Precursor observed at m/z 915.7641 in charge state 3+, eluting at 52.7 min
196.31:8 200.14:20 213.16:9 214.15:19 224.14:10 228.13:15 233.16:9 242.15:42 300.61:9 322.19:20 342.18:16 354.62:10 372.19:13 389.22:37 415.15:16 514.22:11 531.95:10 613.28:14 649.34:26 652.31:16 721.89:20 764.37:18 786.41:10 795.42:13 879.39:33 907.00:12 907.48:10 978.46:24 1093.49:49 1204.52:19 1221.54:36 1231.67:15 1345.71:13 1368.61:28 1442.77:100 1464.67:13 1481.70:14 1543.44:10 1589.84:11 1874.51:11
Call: NLNYFPDSDVVLFQDVDDNNVFR, 0.99
Modified residues: none; Calculated mass: 2744.2718 Da; Bond coverage: 12 of 22; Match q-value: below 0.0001; Precursor neutral mass: 2744.270 Da
Peak identities:
196.31 8 ?
200.14 20 a2
213.16 9 int VL
214.15 19 ?
224.14 10 ?
228.13 15 b2
233.16 9 ?
242.15 42 ?
300.61 9 ?
322.19 20 y2
342.18 16 b3
354.62 10 ?
372.19 13 ?
389.22 37 int LFQ
415.15 16 int PDSD
514.22 11 int PDSDV
531.95 10 ?
613.28 14 int PDSDVV
649.34 26 y5
652.31 16 b5
721.89 20 ?
764.37 18 y6
786.41 10 ?
795.42 13 ?
879.39 33 y7
907.00 12 ?
907.48 10 ?
978.46 24 y8
1093.49 49 y9
1204.52 19 y10-NH3
1221.54 36 y10
1231.67 15 ?
1345.71 13 ?
1368.61 28 y11
1442.77 100 ?
1464.67 13 y12-NH3
1481.70 14 y12
1543.44 10 ?
1589.84 11 ?
1874.51 11 ?

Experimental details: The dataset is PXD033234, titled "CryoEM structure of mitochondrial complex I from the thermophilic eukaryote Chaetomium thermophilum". organism=Thermochaetoides thermophila. The digestion used trypsin. For these measurements the instrument was Orbitrap Fusion Lumos and fragmentation was done by HCD.